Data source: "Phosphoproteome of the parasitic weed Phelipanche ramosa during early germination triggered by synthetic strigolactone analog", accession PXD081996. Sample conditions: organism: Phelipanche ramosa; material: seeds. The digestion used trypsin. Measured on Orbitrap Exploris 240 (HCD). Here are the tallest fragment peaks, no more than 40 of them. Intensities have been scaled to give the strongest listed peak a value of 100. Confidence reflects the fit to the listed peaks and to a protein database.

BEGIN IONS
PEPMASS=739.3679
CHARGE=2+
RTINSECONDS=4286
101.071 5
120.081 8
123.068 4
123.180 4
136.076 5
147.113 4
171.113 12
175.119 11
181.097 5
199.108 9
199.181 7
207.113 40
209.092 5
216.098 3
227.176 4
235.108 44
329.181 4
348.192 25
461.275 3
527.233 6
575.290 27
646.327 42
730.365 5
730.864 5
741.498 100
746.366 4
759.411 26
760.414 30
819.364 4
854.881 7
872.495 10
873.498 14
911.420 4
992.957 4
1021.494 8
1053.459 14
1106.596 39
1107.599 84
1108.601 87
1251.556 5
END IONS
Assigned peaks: 147.113 -> y1 +K, 746.366 -> y6, 1021.494 -> y8 +FQ, 216.098 -> b2 +QS, 329.181 -> b3 +L, 101.071 -> a1, 730.365 -> precursor-H2O 2+, 730.864 -> precursor-NH3 2+, 120.081 -> imm. F
Putative peptide: QSLQFQNLNEEK (prob. 90%)
Error: +0.3 ppm | Matched intensity: 6% | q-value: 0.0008 | Observed mass: 1476.721 Da